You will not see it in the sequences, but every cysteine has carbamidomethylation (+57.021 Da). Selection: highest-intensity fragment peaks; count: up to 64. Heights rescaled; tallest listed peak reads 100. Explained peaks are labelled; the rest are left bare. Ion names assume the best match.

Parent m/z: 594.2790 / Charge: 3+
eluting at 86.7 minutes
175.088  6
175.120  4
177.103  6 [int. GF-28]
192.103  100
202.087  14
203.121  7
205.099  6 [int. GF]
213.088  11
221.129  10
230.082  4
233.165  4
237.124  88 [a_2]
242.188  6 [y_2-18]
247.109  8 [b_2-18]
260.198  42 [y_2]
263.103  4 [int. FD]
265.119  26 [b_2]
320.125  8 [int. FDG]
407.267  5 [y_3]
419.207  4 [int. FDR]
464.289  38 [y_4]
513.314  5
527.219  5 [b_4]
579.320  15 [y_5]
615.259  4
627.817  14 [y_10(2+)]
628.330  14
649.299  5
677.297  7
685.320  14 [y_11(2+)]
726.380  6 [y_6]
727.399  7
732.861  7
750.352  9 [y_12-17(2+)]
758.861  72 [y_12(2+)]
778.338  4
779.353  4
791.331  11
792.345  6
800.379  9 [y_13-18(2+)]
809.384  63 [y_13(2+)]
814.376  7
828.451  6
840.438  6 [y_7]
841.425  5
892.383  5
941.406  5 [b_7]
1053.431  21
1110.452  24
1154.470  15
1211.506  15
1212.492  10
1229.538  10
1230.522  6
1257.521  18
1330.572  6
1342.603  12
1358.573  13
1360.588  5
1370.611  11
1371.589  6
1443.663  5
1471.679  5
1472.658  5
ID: YTFDREENFDGFLK - 99%
Formula: C82H113N19O26
Monoisotopic mass: 1779.8104 Da
Protein: Fatty acid binding protein (BmFABP2, Q2F5R6)
Location: 8-21
Organism: Bombyx mori
Observed mass: 1779.815 Da
Order not shown by the fragments: R5-E7, L13-K14

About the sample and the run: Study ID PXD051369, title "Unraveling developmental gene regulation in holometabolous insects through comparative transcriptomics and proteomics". Organism: Bombyx mori. Experimental condition: material: whole animal; time: pupa, day 3 post-pupation; stage: pupa. Protease: trypsin. Precursors were fragmented using HCD; instrument: Orbitrap Exploris 480.